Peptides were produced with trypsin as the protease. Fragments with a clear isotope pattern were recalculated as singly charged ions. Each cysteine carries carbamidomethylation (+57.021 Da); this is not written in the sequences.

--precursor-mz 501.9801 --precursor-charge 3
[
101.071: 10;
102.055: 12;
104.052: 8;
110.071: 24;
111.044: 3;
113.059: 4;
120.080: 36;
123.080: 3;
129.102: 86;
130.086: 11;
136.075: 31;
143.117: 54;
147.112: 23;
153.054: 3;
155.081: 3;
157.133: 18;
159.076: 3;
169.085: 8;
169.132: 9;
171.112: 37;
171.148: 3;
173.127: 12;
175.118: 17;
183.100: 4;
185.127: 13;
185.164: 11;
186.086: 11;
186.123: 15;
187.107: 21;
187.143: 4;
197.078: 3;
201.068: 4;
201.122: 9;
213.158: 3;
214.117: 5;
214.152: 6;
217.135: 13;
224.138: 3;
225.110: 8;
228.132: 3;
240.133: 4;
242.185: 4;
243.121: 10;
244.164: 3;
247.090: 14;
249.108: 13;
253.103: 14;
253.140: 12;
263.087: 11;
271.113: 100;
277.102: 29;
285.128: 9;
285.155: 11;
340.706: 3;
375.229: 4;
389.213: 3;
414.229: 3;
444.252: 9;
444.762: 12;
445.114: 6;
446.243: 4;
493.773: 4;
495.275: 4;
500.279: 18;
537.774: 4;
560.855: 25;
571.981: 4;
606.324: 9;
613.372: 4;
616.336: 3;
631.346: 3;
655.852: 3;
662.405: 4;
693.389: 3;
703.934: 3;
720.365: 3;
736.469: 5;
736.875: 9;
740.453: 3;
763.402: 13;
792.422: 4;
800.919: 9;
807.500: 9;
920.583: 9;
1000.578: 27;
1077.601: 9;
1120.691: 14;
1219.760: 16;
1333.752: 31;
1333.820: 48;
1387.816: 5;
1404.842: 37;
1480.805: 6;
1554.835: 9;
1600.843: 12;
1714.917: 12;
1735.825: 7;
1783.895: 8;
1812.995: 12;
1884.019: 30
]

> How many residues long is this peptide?
14 residues.

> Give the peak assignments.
{"147.112": "y1", "736.469": "y6", "807.500": "y7", "920.583": "y8", "1120.691": "y10", "560.855": "y10++", "1219.760": "y11", "1333.820": "y12", "1404.842": "y13", "171.112": "b2", "285.155": "b3", "129.102": "y1-H2O", "130.086": "y1-NH3", "1387.816": "y13-NH3", "143.117": "a2", "414.229": "int(NVSL)", "136.075": "imm. Y"}

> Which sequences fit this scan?
VANVSLLALYKGKK (confidence 0.99)

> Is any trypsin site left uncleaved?
The count is 2, after K11 and K13.

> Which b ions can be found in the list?
b2 and b3.